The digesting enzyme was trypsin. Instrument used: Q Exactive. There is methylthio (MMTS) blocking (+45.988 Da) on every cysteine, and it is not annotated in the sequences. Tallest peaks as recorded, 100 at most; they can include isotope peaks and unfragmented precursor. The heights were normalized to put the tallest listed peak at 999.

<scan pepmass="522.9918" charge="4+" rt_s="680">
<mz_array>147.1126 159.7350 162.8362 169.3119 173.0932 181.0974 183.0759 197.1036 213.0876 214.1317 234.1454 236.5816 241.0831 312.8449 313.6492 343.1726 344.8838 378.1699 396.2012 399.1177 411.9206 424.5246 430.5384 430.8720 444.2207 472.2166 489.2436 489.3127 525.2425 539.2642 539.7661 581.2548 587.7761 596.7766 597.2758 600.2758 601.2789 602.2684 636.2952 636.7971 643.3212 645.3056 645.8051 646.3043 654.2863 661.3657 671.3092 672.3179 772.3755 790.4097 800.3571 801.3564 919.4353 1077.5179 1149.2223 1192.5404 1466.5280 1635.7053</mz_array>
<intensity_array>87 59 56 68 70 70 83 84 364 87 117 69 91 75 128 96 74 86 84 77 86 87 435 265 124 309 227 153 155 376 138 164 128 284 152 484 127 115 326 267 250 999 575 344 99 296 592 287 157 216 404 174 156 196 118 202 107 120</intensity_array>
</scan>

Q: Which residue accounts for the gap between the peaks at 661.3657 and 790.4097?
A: A gap of 129.0440 fits glutamate (E), residue mass 129.0426.

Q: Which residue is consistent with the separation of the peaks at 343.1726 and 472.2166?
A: Observed 129.0440, residue mass 129.0426, matched to glutamate (E).

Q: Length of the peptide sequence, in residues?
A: Residues: 19.

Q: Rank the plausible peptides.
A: GREEQAEPDGTEEGDRVSK
Confidence in the match: secure, 99%
Competing matches: none close

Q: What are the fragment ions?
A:
ion	m/z
y1	147.1126
y2	234.1454
y4	489.3127
y6	661.3657
y7	790.4097
y10	1077.5179
y10^2	539.2642
y11	1192.5404
y11^2	596.7766
y12^2	645.3056
y12^3	430.5384
b2	214.1317
b3	343.1726
b4	472.2166
b5	600.2758
b6	671.3092
b7	800.3571
y11-18^2	587.7761
y12-18^2	636.2952
b2-17	197.1036
b6-17	654.2863
a4	444.2207
a6	643.3212
internal PD	213.0876
y12^3 13C	430.8720
y10^2 13C	539.7661
y11^2 13C	597.2758
b5 13C	601.2789
y12-18^2 13C	636.7971
y12^2 13C	645.8051
y12^2 13C2	646.3043
b6 13C	672.3179
b7 13C	801.3564

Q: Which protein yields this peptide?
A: Myosin heavy chain, muscle-like isoform X2 (LOC103524328, A0A3Q0JLG5), residues 368 to 386; the same sequence is also encoded elsewhere (other genes: 1).